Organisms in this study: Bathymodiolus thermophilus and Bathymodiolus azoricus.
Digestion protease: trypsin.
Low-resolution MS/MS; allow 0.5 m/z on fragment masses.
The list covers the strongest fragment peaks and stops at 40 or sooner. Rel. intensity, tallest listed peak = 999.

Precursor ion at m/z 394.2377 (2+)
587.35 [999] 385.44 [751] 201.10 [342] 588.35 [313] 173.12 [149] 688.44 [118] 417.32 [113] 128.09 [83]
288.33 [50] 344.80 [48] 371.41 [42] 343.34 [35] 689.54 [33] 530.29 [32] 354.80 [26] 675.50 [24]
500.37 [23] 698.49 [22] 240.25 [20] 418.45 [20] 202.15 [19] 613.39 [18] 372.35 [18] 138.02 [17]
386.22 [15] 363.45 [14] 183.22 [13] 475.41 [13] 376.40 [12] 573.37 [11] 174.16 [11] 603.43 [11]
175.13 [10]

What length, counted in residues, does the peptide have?
It contains 7 residues.

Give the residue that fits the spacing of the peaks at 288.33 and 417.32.
They sit 128.99 apart, and that matches glutamate (E) (residue mass 129.04).

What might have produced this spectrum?
1) VTGLELR - 99%

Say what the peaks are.
288.33 y2, 417.32 y3, 530.29 y4, 587.35 y5, 688.44 y6, 344.80 y6++, 201.10 b2, 371.41 b4, 500.37 b5, 240.25 b3-H2O, 173.12 a2, 343.34 a4, 385.44 p-H2O++, 418.45 y3 M+1, 588.35 y5 M+1, 689.54 y6 M+1

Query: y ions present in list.
y2, y3, y4, y5 and y6.

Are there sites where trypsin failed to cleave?
Zero.